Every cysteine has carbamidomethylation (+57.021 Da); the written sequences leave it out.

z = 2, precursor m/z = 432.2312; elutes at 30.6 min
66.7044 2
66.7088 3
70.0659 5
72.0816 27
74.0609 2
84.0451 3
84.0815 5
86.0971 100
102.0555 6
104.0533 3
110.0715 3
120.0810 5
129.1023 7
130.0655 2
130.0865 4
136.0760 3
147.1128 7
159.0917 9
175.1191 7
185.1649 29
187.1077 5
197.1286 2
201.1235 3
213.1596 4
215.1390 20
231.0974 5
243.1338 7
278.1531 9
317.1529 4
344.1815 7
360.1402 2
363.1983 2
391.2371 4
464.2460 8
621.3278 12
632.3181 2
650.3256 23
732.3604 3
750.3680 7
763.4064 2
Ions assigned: 147.11 [y(1) +K], 278.15 [y(2) +M], 391.24 [y(3) +L], 621.33 [y(5) +TE], 750.37 [y(6) +E], 243.13 [b(2) +LE], 344.18 [b(3) +T], 129.10 [y(1)-H2O], 130.09 [y(1)-NH3], 732.36 [y(6)-H2O], 215.14 [a(2)], 231.10 [internal ET], 360.14 [internal ETE], 74.06 [immonium T], 84.05 [immonium E-H2O], 84.08 [immonium K-NH3], 86.10 [immonium L/I], 102.06 [immonium E], 104.05 [immonium M]
Proposed sequence: LETELMK
Chance of being right: 0.99
Monoisotopic mass: 862.4470 Da
Precursor error: +1.0 ppm
Cleavages seen: 6 of 6
Observed mass: 862.448 Da
Further peaks fit a co-eluting peptide: VIWTTSR (2+, m/z 431.74): 175.12 [y(1)], 213.16 [b(2)], 363.20 [y(3)], 464.25 [y(4)], 650.33 [y(5)], 763.41 [y(6)]

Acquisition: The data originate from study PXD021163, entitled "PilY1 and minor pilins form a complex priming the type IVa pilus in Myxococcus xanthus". The specimen is from Myxococcus xanthus DK 1622. Sample conditions: strain: DK1622 derivative. enzyme=trypsin. The measurements were made on Q Exactive.